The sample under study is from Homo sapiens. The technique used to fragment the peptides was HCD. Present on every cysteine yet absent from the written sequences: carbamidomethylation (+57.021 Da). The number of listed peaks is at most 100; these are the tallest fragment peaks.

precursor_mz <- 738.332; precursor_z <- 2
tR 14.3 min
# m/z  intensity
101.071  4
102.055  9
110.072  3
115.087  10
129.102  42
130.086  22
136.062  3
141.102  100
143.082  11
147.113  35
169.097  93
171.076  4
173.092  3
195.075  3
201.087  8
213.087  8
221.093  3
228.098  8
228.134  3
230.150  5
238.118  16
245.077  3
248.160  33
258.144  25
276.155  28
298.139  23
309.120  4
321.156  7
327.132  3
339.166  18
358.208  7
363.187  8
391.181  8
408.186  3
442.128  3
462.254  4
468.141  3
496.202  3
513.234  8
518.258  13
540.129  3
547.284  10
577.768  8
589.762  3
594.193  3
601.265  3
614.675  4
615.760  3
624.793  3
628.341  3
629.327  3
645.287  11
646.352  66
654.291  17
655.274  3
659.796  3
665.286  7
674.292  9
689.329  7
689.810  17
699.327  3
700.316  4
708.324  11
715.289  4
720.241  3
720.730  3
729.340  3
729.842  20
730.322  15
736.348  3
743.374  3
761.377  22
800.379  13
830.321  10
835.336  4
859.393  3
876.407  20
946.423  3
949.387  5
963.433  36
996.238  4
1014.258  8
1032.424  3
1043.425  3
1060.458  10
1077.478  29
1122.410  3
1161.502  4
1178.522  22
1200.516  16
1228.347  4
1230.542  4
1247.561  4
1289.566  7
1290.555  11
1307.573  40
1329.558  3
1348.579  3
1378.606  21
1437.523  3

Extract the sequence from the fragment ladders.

Precursor m/z 738.332, charge 2+, neutral mass 1474.649 Da.

y-ion series, C-terminus onward, starting at 19.018 (water plus a proton):
y1 147.113: +128.095 = K
y2 276.155: +129.042 = E
y3 391.181: +115.026 = D
y4 547.284: +156.103 = R
y5 646.352: +99.068 = V
y6 761.377: +115.025 = D
y7 876.407: +115.030 = D
y8 963.433: +87.026 = S
y9 1077.478: +114.045 = N
y10 1178.522: +101.044 = T
Taking the last y ion from MH+ leaves 297.13 = unidentified residues

b series, read from the N-terminus, starting from a proton (1.007):
b? 298.139: +297.132 = unidentified residues
b? 513.234: +215.095 = a gap (could be N + T, or Q + S, in either order)
b? 715.289: +202.055 = a gap (could be D + S, in either order)
b? 830.321: +115.032 = D
b? 1200.516: +370.195 = unidentified residues
b? 1329.558: +129.042 = E
MH+ less water exceeds the last b ion by 128.09, corresponding to K

Partial sequence: (297.132 Da)TNSDDVRDEK.

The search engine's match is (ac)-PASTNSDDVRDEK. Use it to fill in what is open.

297.132 = (ac)-PAS (calculated 297.132)
Whole peptide: calculated 1474.654 Da, measured 1474.649.

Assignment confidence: high, 99%
Identified fragments: 102.06 (immonium E); 129.10 (y1-H2O); 130.09 (y1-NH3); 147.11 (y1); 258.14 (y2-H2O); 276.16 (y2); 298.14 (b3); 391.18 (y3); 496.20 (b5-NH3); 513.23 (b5); 547.28 (y4); 589.76 (y10²⁺); 628.34 (y5-H2O); 629.33 (y5-NH3); 646.35 (y5); 659.80 (y12-H2O²⁺); 665.29 (b12²⁺); 715.29 (b7); 729.34 (precursor-H2O²⁺); 743.37 (y6-H2O); 761.38 (y6); 830.32 (b8); 859.39 (y7-NH3); 876.41 (y7); 946.42 (y8-NH3); 963.43 (y8); 1060.46 (y9-NH3); 1077.48 (y9); 1161.50 (y10-NH3); 1178.52 (y10); 1200.52 (b11); 1247.56 (y11-H2O); 1329.56 (b12)